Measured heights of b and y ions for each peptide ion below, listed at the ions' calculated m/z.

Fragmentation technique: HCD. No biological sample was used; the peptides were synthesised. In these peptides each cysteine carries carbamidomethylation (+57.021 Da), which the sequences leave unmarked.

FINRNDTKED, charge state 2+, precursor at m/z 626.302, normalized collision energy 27
559.7831 / 100.00 (b9++) | 760.3737 / 46.00 (b6) | 861.4213 / 33.01 (b7) | 492.2300 / 26.00 (y4) | 495.2618 / 23.00 (b8++) | 989.5163 / 23.00 (b8) | 391.1823 / 12.00 (y3) | 991.4439 / 11.00 (y8)
261.1598 / 9.00 (b2) | 263.0874 / 9.00 (y2) | 552.7676 / 7.00 (y9++) | 496.2256 / 6.00 (y8++) | 531.3038 / 3.00 (b4) | 134.0448 / 2.00 (y1) | 645.3467 / 2.00 (b5) | 721.2999 / 2.00 (y6)
431.2143 / 1.00 (b7++) | 607.2570 / 1.00 (y5) | 877.4010 / 1.00 (y7)

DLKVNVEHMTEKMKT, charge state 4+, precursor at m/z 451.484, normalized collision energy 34
503.2464 / 100.00 (y8++) | 248.1605 / 93.99 (y2) | 120.0655 / 91.02 (y1) | 570.3246 / 75.98 (b5) | 525.6058 / 71.00 (y13+++) | 229.1183 / 50.00 (b2) | 456.2816 / 47.00 (b4) | 674.3234 / 42.99 (y11++)
379.2010 / 39.99 (y3) | 737.3862 / 37.01 (y6) | 567.7678 / 35.01 (y9++) | 468.2509 / 28.00 (b8++) | 357.2133 / 27.00 (b3) | 434.7170 / 27.00 (y7++) | 507.2959 / 26.00 (y4) | 335.8334 / 25.00 (y8+++)
617.3019 / 22.00 (y10++) | 723.8576 / 22.00 (y12++) | 868.4267 / 21.00 (y7) | 636.3385 / 17.00 (y5) | 254.1516 / 14.00 (y4++) | 669.3930 / 14.00 (b6) | 563.3005 / 13.00 (y14+++) | 482.9075 / 11.00 (y12+++)
285.6659 / 10.00 (b5++) | 369.1967 / 9.00 (y6++) | 411.8704 / 8.00 (y10+++) | 561.9567 / 7.00 (b14+++) | 798.4356 / 6.00 (b7) | 533.7711 / 5.00 (b9++) | 584.2950 / 5.00 (b10++) | 449.8847 / 4.00 (y11+++)
648.8163 / 4.00 (b11++) | 787.9051 / 4.00 (y13++) | 1005.4856 / 4.00 (y8) | 190.1041 / 3.00 (y3++) | 318.6729 / 3.00 (y5++) | 378.8476 / 3.00 (y9+++) | 935.4945 / 2.00 (b8) | 290.1471 / 1.00 (y7+++)
335.2001 / 1.00 (b6++)

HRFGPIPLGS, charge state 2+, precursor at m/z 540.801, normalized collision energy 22
708.3940 / 100.00 (b6) | 373.2082 / 80.96 (y4) | 459.7690 / 57.13 (b8++) | 488.2798 / 42.85 (b9++) | 403.2270 / 23.80 (b7++) | 294.1673 / 9.52 (b2) | 787.4349 / 9.52 (y8) | 354.7007 / 4.76 (b6++)
918.5308 / 4.76 (b8)

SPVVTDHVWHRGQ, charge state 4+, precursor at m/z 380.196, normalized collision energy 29
568.2732 / 100.00 (y9++) | 683.3372 / 77.00 (y5) | 617.8074 / 66.02 (y10++) | 460.2359 / 46.00 (y7++) | 497.2579 / 40.99 (y4) | 782.4056 / 25.00 (y6) | 517.7494 / 21.00 (y8++) | 360.1990 / 20.00 (y3)
667.3416 / 16.00 (y11++) | 185.0921 / 13.00 (b2) | 412.2074 / 12.00 (y10+++) | 307.1597 / 11.00 (y7+++) | 391.7065 / 9.00 (y6++) | 147.0764 / 6.00 (y1) | 342.1722 / 6.00 (y5++) | 477.5811 / 6.00 (y12+++)
249.1326 / 4.00 (y4++) | 284.1605 / 4.00 (b3) | 919.4645 / 4.00 (y7) | 379.1846 / 3.00 (y9+++) | 445.2302 / 3.00 (y11+++) | 204.0979 / 2.00 (y2) | 1034.4915 / 2.00 (y8) | 1135.5392 / 1.00 (y9)

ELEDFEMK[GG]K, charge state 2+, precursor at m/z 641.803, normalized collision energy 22
911.4291 / 100.00 (y6) | 1040.4717 / 100.00 (y7) | 649.3338 / 68.99 (y4) | 796.4022 / 52.00 (y5) | 243.1339 / 37.99 (b2) | 520.2912 / 37.99 (y3) | 520.7395 / 33.01 (y7++) | 147.1128 / 25.00 (y1)
389.2507 / 24.00 (y2) | 577.2816 / 23.00 (y8++) | 372.1765 / 16.00 (b3) | 1136.4928 / 11.00 (b8) | 487.2035 / 10.00 (b4) | 634.2719 / 9.00 (b5) | 456.2182 / 7.00 (y6++) | 763.3145 / 6.00 (b6)
398.7047 / 5.00 (y5++)

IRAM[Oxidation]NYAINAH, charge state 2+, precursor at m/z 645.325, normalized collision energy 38
156.0768 / 100.00 (y1) | 227.1139 / 20.00 (y2) | 836.4083 / 10.00 (b7) | 341.1568 / 8.00 (y3) | 765.3712 / 5.00 (b6) | 949.4924 / 5.00 (b8) | 1063.5353 / 4.00 (b9) | 383.1892 / 3.00 (b6++)
454.2408 / 3.00 (y4) | 602.3079 / 3.00 (b5) | 270.1924 / 2.00 (b2) | 418.7078 / 2.00 (b7++) | 1134.5724 / 2.00 (b10) | 301.6576 / 1.00 (b5++)